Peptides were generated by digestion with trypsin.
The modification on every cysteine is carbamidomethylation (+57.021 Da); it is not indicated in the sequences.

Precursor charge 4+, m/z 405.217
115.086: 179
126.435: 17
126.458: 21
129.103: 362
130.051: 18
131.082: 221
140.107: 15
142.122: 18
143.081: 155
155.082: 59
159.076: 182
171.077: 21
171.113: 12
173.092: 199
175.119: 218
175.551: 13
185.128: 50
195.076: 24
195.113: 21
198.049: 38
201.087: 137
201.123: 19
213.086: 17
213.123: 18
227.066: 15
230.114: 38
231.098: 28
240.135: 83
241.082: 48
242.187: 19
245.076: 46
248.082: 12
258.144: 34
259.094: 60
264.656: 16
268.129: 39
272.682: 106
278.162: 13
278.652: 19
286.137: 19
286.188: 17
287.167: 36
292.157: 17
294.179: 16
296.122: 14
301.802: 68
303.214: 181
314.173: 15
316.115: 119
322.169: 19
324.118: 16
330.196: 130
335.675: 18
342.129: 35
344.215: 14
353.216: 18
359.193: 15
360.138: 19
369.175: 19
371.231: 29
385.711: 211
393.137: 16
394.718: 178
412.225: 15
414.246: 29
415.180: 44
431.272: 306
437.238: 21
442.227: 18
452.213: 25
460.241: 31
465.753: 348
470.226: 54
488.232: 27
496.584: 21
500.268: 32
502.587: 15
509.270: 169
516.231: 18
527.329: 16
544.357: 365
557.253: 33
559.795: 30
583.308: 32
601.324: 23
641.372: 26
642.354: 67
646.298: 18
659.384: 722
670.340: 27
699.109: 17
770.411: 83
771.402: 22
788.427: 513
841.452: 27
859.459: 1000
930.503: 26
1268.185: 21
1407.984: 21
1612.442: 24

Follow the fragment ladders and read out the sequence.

Precursor m/z = 405.217, charge = 4+, neutral mass = 1616.839 Da.

Here is the y series, read from the C-terminus and starting from water plus a proton (19.018):
y1 175.119: +156.101 = R
y2 303.214: +128.095 = K
y3 431.272: +128.058 = Q
y4 544.357: +113.085 = L/I
y5 659.384: +115.027 = D
y6 788.427: +129.043 = E
y7 859.459: +71.032 = A
y8 930.503: +71.044 = A
What remains between the final y ion and the whole peptide (MH+)? 687.34 = a gap, not read here

b series read N-terminus first; origin at a proton (1.007):
b2 242.187: +241.180 = a gap (could be K + L/I, in either order)
b3 371.231: +129.044 = E
b4 500.268: +129.037 = E
b5 601.324: +101.056 = T

Between the cleavages of b 601.324 and y 930.503, by the precursor mass: 87.03 = S

Combined: {241.180}EETSAAEDLQKR. These steps give only the mass of each gap. L = Leu or Ile.

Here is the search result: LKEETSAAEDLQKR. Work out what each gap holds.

- LK: calculated 241.179, observed 241.180
The peptide's calculated mass is 1616.837 Da.

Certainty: 0.98
Peak annotations:
| m/z | ion |
|---|---|
| 175.12 | y1 |
| 303.21 | y2 |
| 431.27 | y3 |
| 544.36 | y4 |
| 272.68 | y4²⁺ |
| 659.38 | y5 |
| 330.20 | y5²⁺ |
| 788.43 | y6 |
| 394.72 | y6²⁺ |
| 859.46 | y7 |
| 930.50 | y8 |
| 465.75 | y8²⁺ |
| 509.27 | y9²⁺ |
| 559.80 | y10²⁺ |
| 242.19 | b2 |
| 371.23 | b3 |
| 500.27 | b4 |
| 601.32 | b5 |
| 286.19 | y2-NH3 |
| 414.25 | y3-NH3 |
| 527.33 | y4-NH3 |
| 641.37 | y5-H2O |
| 642.35 | y5-NH3 |
| 770.41 | y6-H2O |
| 771.40 | y6-NH3 |
| 385.71 | y6-H2O²⁺ |
| 841.45 | y7-H2O |
| 353.22 | b3-H2O |
| 583.31 | b5-H2O |
| 292.16 | b5-H2O²⁺ |
| 670.34 | b6-H2O |
| 335.68 | b6-H2O²⁺ |
| 115.09 | int. AA-CO |
| 131.08 | int. SA-CO |
| 143.08 | int. AA |
| 159.08 | int. SA |
| 173.09 | int. AE-CO |
| 201.09 | int. AE |
| 213.09 | int. ET-H2O |
| 227.07 | int. ED-H2O |
| 230.11 | int. SAA |
| 231.10 | int. ET |
| 240.14 | int. KE-H2O |
| 241.08 | int. EE-H2O |
| 245.08 | int. ED |
| 258.14 | int. KE |
| 259.09 | int. EE |
| 316.12 | int. AED |
| 342.13 | int. EET-H2O |
| 360.14 | int. EET |
| 488.23 | int. KEET |